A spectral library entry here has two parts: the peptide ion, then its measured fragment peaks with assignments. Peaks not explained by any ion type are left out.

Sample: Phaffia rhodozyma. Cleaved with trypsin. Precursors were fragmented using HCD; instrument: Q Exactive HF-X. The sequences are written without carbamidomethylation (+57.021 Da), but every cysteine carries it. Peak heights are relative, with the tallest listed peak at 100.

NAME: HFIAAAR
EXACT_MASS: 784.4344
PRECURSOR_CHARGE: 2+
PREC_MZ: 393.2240
| mz | RelativeIntensity | Annotation |
| --- | --- | --- |
| 110.071 | 100 | imm H |
| 648.382 | 72 | y6 |
| 501.314 | 69 | y5 |
| 257.139 | 45 | a2 |
| 285.134 | 40 | b2 |
| 175.119 | 36 | y1 |
| 120.081 | 22 | imm F |
| 388.230 | 19 | y4 |
| 380.208 | 12 | b3-H2O |
| 229.129 | 8 | y2-NH3 |
| 158.092 | 6 | y1-NH3 |
| 300.166 | 6 | y3-NH3 |
| 371.203 | 6 | y4-NH3 |
| 332.197 | 3 | internal FIA |
| 233.165 | 3 | internal FI-CO |
| 261.159 | 3 | internal FI |
| 317.193 | 3 | y3 |
| 256.165 | 2 | internal IAA |
| 484.288 | 2 | y5-NH3 |
| 540.292 | 2 | b5 |
| 384.219 | 2 | parent-H2O++ |
Match confidence: very high, 99%

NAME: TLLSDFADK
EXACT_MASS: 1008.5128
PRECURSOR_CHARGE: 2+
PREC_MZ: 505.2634
| mz | RelativeIntensity | Annotation |
| --- | --- | --- |
| 187.144 | 100 | a2 |
| 795.388 | 48 | y7 |
| 215.139 | 34 | b2 |
| 682.303 | 22 | y6 |
| 480.244 | 9 | y4 |
| 129.102 | 9 | y1-H2O |
| 262.140 | 8 | y2 |
| 333.176 | 8 | y3 |
| 120.081 | 7 | imm F |
| 197.128 | 7 | b2-H2O |
| 147.113 | 5 | y1 |
| 595.272 | 5 | y5 |
| 130.086 | 4 | y1-NH3 |
| 316.150 | 4 | y3-NH3 |
| 244.129 | 3 | y2-H2O |
| 350.134 | 3 | internal SDF |
| 421.172 | 3 | internal SDFA |
| 777.376 | 3 | y7-H2O |
Match confidence: very high, 99%

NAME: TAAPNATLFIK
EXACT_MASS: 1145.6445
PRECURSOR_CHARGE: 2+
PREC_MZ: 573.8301
| mz | RelativeIntensity | Annotation |
| --- | --- | --- |
| 120.081 | 100 | imm F |
| 173.092 | 48 | b2 |
| 452.268 | 33 | y8++ |
| 903.529 | 21 | y8 |
| 145.097 | 20 | a2 |
| 129.102 | 13 | y1-H2O |
| 147.113 | 13 | y1 |
| 141.102 | 11 | internal AP-CO |
| 806.476 | 10 | y7 |
| 244.129 | 9 | b3 |
| 130.086 | 8 | y1-NH3 |
| 169.097 | 7 | internal AP |
| 692.434 | 7 | y6 |
| 143.081 | 6 | internal AA |
| 212.103 | 6 | internal PN |
| 621.396 | 5 | y5 |
| 974.575 | 5 | y9 |
| 487.787 | 5 | y9++ |
| 644.339 | 5 | internal PNATLF |
| 407.265 | 5 | y3 |
| 283.139 | 4 | internal APN |
| 260.197 | 4 | y2 |
| 226.118 | 4 | b3-H2O |
| 443.754 | 4 | y8-NH3++ |
Match confidence: very high, 99%

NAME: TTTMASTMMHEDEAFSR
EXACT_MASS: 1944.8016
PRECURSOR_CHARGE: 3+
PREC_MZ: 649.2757
| mz | RelativeIntensity | Annotation |
| --- | --- | --- |
| 756.315 | 100 | y13++ |
| 175.108 | 92 | a2 |
| 990.426 | 84 | y8 |
| 203.103 | 72 | b2 |
| 720.798 | 68 | y12++ |
| 853.368 | 54 | y7 |
| 185.092 | 53 | b2-H2O |
| 286.139 | 53 | b3-H2O |
| 495.716 | 51 | y8++ |
| 872.860 | 49 | y15++ 13C |
| 205.100 | 48 | internal TM-CO |
| 822.338 | 43 | y14++ 13C |
| 1121.468 | 42 | y9 |
| 872.358 | 41 | y15++ |
| 110.072 | 40 | imm H |
| 821.836 | 35 | y14++ |
| 724.324 | 34 | y6 |
| 609.298 | 32 | y5 |
| 233.095 | 32 | internal TM |
| 677.280 | 26 | y11++ |
| 175.119 | 24 | y1 |
| 561.237 | 23 | y9++ |
| 626.760 | 22 | y10++ |
| 1252.505 | 22 | y10 |
| 480.257 | 21 | y4 |
| 747.310 | 17 | y13-H2O++ |
| 120.081 | 17 | imm F |
| 159.076 | 16 | internal AS |
| 304.132 | 13 | internal TMA |
| 711.790 | 11 | y12-H2O++ |
| 863.357 | 10 | y15-H2O++ |
| 391.164 | 10 | internal TMAS |
Match confidence: very high, 99%